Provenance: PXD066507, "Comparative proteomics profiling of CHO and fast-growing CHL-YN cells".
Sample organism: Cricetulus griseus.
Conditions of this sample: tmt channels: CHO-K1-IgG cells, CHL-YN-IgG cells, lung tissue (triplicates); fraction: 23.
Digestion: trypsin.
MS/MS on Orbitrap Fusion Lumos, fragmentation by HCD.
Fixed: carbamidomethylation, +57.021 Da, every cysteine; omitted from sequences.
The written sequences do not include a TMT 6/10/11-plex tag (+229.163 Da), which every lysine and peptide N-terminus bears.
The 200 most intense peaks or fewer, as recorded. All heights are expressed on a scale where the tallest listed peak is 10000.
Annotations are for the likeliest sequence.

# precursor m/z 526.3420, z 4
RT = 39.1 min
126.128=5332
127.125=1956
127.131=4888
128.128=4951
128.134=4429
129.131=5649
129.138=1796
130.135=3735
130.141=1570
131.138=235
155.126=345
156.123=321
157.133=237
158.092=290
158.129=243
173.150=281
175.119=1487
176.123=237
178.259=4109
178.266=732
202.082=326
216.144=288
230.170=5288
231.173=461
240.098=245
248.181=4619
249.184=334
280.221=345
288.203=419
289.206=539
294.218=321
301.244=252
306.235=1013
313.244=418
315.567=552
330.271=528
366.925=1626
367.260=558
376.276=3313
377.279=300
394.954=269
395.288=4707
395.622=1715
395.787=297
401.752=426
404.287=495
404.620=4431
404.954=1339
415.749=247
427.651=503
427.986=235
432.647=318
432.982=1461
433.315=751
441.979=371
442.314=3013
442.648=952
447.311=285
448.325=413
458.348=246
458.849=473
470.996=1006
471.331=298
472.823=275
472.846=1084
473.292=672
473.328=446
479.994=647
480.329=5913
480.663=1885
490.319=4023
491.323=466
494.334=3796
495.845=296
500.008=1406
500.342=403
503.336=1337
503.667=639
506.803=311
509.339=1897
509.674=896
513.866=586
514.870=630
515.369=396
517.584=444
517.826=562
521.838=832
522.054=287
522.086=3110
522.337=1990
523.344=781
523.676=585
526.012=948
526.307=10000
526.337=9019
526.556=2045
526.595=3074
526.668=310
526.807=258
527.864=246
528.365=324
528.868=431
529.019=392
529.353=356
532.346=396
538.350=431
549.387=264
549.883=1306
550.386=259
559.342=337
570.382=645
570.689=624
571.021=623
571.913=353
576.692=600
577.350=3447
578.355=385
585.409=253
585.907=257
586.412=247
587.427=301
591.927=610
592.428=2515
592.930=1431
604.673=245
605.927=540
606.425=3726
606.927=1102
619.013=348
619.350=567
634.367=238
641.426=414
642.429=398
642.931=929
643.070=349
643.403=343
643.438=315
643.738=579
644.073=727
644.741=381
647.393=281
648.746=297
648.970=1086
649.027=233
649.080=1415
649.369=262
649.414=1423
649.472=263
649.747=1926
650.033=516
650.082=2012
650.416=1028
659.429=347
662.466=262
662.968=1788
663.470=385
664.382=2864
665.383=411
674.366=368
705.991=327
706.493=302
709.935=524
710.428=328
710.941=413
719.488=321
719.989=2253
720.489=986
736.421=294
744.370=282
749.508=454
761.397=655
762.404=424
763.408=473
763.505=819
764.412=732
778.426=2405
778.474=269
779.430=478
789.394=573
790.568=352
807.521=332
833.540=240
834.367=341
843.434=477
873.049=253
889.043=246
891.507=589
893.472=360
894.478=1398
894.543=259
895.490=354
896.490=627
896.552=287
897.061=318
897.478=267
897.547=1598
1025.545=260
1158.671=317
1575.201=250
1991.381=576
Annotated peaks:
| m/z | ion |
|---|---|
| 480.329 | b7+++ |
| 129.131 | reporter |
| 126.128 | reporter |
| 230.170 | cleaved tag |
| 128.128 | reporter |
| 127.131 | reporter |
| 404.620 | b5+++ |
| 128.134 | reporter |
| 490.319 | y2 |
| 130.135 | reporter |
| 606.425 | b5++ |
| 577.350 | y3 |
| 376.276 | y1 |
| 522.086 | prec-NH3++++ |
| 442.314 | b6+++ |
| 664.382 | y4 |
| 778.426 | y5 |
| 719.989 | b7++ |
| 522.337 | prec-NH3++++ 13C |
| 127.125 | reporter |
| 509.339 | b8+++ |
| 480.663 | b7+++ 13C |
| 129.138 | reporter |
| 662.968 | b6++ |
| 366.925 | b4+++ |
| 130.141 | reporter |
| 404.954 | b5+++ 13C |
| 549.883 | b4++ |
| 606.927 | b5++ 13C |
| 472.846 | b2++ |
| 720.489 | b7++ 13C |
| 442.648 | b6+++ 13C |
| 509.674 | b8+++ 13C |
| 521.838 | prec-H2O++++ |
| 763.505 | b8++ |
| 473.292 | y2-NH3 |
| 761.397 | y5-NH3 |
| 891.507 | y6 |
| 367.260 | b4+++ 13C |
| 315.567 | b2+++ |
| 779.430 | y5 13C |
| 491.323 | y2 13C |
| 231.173 | cleaved tag 13C |
| 538.350 | b9+++ |
| 762.404 | y5-NH3 13C |
| 665.383 | y4 13C |
| 663.470 | b6++ 13C |
| 578.355 | y3 13C |
| 559.342 | y3-H2O |
| 202.082 | internal NS |
| 294.218 | b1++ |
| 1158.671 | y9 |
| 587.427 | b1 |
| 377.279 | y1 13C |
| 550.386 | b4++ 13C |
| 131.138 | reporter |
Ranking:
1) KKPGLLNSSNK (secure)
Modifications: only the fixed ones; Elemental formula: C83[13C]16H172N20[15N]4O24; Calculated mass: 2101.3394 Da; Cleavages seen: 9 of 10; Protein's organism: Cricetulus griseus; Order not shown by the fragments: P3-G4